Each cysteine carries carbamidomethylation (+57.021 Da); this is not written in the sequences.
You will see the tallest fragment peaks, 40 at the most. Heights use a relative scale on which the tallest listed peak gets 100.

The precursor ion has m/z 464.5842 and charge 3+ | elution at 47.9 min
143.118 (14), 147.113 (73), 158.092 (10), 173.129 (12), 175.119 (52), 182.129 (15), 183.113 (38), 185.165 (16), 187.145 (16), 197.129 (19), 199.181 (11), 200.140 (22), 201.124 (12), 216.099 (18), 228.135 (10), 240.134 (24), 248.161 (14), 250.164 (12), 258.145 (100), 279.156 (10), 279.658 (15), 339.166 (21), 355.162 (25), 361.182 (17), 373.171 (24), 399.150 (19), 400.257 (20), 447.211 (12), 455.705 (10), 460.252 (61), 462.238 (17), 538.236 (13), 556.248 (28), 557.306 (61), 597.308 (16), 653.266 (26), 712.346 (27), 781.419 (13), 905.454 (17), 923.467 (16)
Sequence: QVQLPTQHPTSR
Chance of being right: 90%
Modified residues: none | Elemental formula: C59H98N20O19 | Calculated monoisotopic mass: 1390.7317 Da | Precursor mass error: -0.7 ppm | Share of listed intensity explained: 25% | Protein match: GPRIN family member 3 (Gprin3, A0ABK0LZG4) | Position in protein: 328-339 | Precursor neutral mass: 1390.731 Da | Residues the ladder does not order: Q1-V2, Q3-L4, P5-Q7, P9-S11
Ions assigned:
y1-NH3	158.092
y1	175.119
a2	200.140
b2	228.135
b3-NH3	339.166
y4	460.252
y8^2+	462.238
y5	597.308
y8-H2O	905.454
y8	923.467

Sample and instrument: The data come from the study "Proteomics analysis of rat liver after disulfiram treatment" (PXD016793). Biological source: Rattus norvegicus. Enzyme used for proteolysis: trypsin. Mass spectrometer Q Exactive, fragmentation HCD.